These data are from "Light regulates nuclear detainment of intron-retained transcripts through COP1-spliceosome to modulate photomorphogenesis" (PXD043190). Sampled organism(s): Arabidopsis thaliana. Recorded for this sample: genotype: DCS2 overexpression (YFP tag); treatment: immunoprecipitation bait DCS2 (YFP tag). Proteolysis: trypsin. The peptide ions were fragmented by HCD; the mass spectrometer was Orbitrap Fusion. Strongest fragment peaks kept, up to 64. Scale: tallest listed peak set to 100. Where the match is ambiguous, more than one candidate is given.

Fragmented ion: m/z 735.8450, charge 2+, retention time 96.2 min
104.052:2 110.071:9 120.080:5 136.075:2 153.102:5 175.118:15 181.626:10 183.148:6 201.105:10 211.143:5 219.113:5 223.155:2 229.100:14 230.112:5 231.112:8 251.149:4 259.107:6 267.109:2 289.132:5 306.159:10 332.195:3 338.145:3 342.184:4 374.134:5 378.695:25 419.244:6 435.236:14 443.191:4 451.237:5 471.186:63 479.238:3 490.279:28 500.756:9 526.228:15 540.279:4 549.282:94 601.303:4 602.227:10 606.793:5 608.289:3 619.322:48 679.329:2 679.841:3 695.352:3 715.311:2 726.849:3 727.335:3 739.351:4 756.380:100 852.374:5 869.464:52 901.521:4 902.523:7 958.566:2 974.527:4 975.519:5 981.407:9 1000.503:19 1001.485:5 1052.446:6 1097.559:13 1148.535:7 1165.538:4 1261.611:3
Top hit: (-17.03)-QFDPMLHEAIMR, confident
Modified residues: cyclisation to pyroglutamate on the N-terminus; Molecular formula: C65H99N17O18S2; Calculated mass: 1469.6795 Da; Backbone bonds with an ion: 10 of 11; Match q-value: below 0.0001; Precursor neutral mass: 1469.675 Da
Identified fragments: 104.052 immonium M; 110.071 immonium H; 120.080 immonium F; 175.118 y1; 201.105 PM-CO internal; 223.155 LH-CO internal; 229.100 PM internal; 231.112 a2; 251.149 LH internal; 259.107 b2; 267.109 HE internal; 289.132 y2-NH3; 306.159 y2; 338.145 HEA internal; 342.184 PML internal; 374.134 b3; 378.695 y6²⁺; 419.244 y3; 435.236 y7²⁺; 443.191 a4; 471.186 b4; 490.279 y4; 500.756 y8²⁺; 540.279 y9-H2O²⁺; 549.282 y9²⁺; 602.227 b5; 606.793 y10²⁺; 608.289 PMLHE internal; 619.322 y5; 715.311 b6; 727.335 p-NH3²⁺; 739.351 y6-NH3; 756.380 y6; 852.374 b7; 869.464 y7; 981.407 b8; 1000.503 y8; 1052.446 b9; 1097.559 y9; 1165.538 b10